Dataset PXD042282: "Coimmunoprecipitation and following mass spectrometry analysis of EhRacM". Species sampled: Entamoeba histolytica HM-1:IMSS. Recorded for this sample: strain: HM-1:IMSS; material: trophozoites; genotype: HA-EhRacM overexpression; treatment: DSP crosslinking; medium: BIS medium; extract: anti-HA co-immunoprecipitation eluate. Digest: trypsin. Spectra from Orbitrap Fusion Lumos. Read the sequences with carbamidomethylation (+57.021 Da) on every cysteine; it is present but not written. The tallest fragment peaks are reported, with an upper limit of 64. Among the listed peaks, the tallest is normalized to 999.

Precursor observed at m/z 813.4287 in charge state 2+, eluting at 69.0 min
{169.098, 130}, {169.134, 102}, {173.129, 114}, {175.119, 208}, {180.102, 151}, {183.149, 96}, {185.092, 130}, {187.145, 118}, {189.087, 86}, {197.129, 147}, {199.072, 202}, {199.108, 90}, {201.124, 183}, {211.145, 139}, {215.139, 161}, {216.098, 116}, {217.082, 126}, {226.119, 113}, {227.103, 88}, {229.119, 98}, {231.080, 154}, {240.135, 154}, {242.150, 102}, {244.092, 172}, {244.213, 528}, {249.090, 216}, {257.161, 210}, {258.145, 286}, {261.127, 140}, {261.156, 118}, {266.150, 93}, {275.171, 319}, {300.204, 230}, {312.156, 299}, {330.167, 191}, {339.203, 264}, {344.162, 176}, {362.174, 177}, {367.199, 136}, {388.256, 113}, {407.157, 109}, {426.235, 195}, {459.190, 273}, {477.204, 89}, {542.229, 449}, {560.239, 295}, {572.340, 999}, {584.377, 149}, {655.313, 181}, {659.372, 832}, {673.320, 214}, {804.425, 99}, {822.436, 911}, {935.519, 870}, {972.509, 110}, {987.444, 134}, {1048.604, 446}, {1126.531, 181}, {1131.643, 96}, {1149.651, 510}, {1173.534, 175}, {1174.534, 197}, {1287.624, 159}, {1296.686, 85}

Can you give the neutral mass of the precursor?
By the relation M = (m/z − 1.00728) × 2, M is 1624.843 Da.

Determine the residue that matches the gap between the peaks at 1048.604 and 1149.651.
The match is threonine (T): gap 101.047, residue mass 101.048.

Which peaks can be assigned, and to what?
y2 +QK at 275.171, y3 +I at 388.256, y5 +PS at 572.340, y6 +S at 659.372, y7 +Y at 822.436, y8 +L at 935.519, y9 +L at 1048.604, y10 +T at 1149.651, y11 +M[Oxidation] at 1296.686, b2 +ES at 217.082, b3 +L at 330.167, b4 +M[Oxidation] at 477.204, b7 +TLL at 804.425, y2-H2O at 257.161, y2-NH3 at 258.145, y10-H2O at 1131.643, b2-H2O at 199.072, b3-H2O at 312.156, b4-H2O at 459.190, b5-H2O at 560.239, b6-H2O at 673.320, a2 at 189.087, internal SL-CO at 173.129, internal SP at 185.092, internal TL-CO at 187.145, internal TL-H2O at 197.129, internal SL at 201.124, internal TL at 215.139, internal M[Oxidation]T-H2O at 231.080, internal IQ at 242.150, internal M[Oxidation]T at 249.090, internal LM[Oxidation] at 261.127, internal LM[Oxidation]T-H2O at 344.162, internal LM[Oxidation]T at 362.174, internal PSIQ at 426.235

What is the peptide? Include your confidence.
ESLM[Oxidation]TLLYSPSIQK
Probability: 0.99

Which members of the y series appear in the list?
y2, y3, y5, y6, y7, y8, y9, y10 and y11.

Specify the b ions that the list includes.
b2, b3, b4 and b7.